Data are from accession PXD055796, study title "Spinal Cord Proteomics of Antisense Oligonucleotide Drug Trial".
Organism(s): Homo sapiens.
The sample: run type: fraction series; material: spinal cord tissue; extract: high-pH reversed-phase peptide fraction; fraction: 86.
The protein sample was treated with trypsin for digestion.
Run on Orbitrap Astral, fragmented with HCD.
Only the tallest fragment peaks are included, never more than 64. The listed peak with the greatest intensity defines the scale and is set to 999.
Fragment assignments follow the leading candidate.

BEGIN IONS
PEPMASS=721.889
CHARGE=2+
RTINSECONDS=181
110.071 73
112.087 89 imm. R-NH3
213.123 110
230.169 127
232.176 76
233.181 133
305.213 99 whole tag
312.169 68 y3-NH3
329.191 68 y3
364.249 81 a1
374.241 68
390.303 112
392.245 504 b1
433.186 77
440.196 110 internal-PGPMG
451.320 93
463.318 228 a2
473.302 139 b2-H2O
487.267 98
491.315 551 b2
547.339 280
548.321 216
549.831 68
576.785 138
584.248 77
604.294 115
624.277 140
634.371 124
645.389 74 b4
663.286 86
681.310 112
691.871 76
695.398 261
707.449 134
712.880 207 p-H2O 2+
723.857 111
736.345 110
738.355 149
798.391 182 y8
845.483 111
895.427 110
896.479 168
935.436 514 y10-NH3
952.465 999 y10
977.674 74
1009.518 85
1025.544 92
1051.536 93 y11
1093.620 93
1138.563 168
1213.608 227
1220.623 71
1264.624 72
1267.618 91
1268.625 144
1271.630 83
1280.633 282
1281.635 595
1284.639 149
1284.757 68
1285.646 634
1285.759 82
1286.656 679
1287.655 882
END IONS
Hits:
#1 [TMTpro]-SVPGPMGPSGPR (about even, 60%)
#2 none of these (about even, 40%)